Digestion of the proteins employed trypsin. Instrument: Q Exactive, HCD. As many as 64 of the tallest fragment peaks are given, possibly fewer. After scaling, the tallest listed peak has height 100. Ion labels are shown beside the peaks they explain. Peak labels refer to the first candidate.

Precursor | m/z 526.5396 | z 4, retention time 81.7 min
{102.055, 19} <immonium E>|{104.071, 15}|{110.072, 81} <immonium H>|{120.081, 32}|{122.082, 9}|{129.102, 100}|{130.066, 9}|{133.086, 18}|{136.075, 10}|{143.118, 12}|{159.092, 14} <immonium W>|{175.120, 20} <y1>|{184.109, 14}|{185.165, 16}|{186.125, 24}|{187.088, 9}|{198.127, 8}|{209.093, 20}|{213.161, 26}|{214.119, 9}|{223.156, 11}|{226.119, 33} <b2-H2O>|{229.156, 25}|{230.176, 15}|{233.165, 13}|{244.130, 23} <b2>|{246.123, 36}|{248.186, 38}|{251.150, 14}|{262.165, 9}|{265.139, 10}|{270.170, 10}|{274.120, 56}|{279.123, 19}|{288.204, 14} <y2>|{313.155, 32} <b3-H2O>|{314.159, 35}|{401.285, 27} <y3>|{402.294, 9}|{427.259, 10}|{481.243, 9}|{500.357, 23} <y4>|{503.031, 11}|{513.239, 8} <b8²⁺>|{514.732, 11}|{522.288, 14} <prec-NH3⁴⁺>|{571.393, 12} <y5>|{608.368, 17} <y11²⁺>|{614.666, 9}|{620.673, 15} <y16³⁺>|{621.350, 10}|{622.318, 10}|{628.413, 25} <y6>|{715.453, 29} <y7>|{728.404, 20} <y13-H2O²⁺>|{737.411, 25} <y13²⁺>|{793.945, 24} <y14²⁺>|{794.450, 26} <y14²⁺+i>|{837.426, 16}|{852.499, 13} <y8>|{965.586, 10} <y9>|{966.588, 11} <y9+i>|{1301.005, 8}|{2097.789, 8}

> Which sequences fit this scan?
DKSWIEEHLLHSGAVLIR, probability 0.99

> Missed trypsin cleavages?
1 found, after K2.